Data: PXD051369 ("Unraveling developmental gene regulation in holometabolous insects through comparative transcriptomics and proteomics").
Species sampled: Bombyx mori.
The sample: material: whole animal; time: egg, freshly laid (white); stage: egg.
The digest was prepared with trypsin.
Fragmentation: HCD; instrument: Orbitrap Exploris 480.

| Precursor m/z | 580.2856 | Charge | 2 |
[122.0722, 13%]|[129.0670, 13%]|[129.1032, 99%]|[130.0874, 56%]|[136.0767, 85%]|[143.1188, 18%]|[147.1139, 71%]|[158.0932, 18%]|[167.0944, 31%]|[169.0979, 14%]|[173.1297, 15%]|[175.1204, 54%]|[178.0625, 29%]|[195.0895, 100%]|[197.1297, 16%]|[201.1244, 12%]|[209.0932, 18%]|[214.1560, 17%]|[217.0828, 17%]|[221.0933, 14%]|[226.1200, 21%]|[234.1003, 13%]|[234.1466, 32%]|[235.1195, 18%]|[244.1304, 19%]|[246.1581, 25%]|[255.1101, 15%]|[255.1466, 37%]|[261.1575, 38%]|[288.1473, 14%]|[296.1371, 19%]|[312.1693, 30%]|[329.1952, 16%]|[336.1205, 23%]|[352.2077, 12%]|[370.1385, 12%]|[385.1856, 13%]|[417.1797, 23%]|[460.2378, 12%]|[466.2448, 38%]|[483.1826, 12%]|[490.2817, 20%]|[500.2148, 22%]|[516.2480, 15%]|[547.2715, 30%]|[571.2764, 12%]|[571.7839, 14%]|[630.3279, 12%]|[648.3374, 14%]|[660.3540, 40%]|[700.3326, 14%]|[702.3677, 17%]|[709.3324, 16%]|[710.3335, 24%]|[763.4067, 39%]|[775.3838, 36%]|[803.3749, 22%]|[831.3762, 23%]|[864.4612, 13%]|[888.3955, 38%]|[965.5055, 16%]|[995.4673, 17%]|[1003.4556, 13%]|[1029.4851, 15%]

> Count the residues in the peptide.
Peptide length = 10 residues.

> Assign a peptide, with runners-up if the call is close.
{"(+42.01)-ADRDLSMGPR": "high, 99%"}

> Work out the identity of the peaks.
158.0932 y1-NH3, 175.1204 y1, 255.1466 y2-NH3, 312.1693 y3-NH3, 329.1952 y3, 385.1856 b3, 460.2378 y4, 466.2448 y8++, 483.1826 b4-NH3, 500.2148 b4, 547.2715 y5, 571.2764 precursor-H2O++, 660.3540 y6, 700.3326 b6, 775.3838 y7, 803.3749 a7, 831.3762 b7, 888.3955 b8, 1029.4851 y9-NH3

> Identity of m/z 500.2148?
The ion b4 gives the peak at m/z 500.2148; it corresponds to the first 4 residues (ADRD), charge 1+.

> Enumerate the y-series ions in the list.
y1, y3, y4, y5, y6, y7 and y8.

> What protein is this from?
Density-regulated protein (101745156, A0A8R1WLG0), residues 2 to 11.

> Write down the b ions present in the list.
b3, b4, b6, b7 and b8.